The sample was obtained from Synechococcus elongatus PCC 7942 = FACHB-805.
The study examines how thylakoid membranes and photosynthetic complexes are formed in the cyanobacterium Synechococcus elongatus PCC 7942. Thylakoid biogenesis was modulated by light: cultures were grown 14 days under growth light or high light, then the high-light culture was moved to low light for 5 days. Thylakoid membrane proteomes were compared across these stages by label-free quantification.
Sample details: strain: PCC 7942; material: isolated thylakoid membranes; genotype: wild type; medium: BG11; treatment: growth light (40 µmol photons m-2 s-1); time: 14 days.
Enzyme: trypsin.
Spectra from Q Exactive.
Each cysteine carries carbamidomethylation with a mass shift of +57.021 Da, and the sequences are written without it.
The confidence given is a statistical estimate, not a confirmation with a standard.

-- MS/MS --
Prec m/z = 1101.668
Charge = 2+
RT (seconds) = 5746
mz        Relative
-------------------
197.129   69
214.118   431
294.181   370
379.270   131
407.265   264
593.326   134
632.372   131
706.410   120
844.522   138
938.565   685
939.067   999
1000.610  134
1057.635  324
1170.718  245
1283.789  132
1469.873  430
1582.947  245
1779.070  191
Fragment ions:
m/z 939.07: y19^2+ iso1
m/z 938.57: y19^2+
m/z 214.12: b2
m/z 1469.87: y15
m/z 294.18: int PPV
m/z 1057.64: y11
m/z 407.27: int LPPV
m/z 1582.95: y16
m/z 1170.72: y12
m/z 1779.07: y18
m/z 844.52: y8
m/z 593.33: int PPVLGE
m/z 1000.61: y10
m/z 632.37: y6
m/z 197.13: int PV
Candidate: VNLPPVLGELLGGVLVGTSVLR
Confidence: very strong
Mods: none | Molecular formula: C101H176N26O28 | Explained intensity: 93% | Backbone bonds with an ion: 10 of 21 | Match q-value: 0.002 | Precursor neutral mass: 2201.321 Da | Residues the ladder does not order: V1-N2, P5-V6, G8-L10, G13-V14, L15-V16, G17-R22